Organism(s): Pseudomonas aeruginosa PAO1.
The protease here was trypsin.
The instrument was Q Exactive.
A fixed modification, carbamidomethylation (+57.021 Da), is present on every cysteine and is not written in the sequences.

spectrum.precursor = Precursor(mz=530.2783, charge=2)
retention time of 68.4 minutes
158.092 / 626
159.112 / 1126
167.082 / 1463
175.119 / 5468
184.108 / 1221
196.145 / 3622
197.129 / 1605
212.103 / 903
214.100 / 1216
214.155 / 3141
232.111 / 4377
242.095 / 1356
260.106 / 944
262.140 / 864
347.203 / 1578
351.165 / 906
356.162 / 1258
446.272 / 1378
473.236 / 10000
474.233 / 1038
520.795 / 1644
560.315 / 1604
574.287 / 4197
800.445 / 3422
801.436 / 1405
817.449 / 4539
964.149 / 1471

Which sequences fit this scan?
{"QMLLTPNDK": "99%"}

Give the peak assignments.
- y2, 262.140
- y4, 473.236
- y5, 574.287
- y7, 800.445
- b2, 260.106
- b2-H2O, 242.095
- b3-NH3, 356.162
- a2, 232.111
- int. PN-CO, 184.108
- int. PN, 212.103

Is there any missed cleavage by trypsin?
No missed cleavages.

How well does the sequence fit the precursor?
With a calculated m/z of 530.2788, the error comes to -0.9 ppm.

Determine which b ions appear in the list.
b2.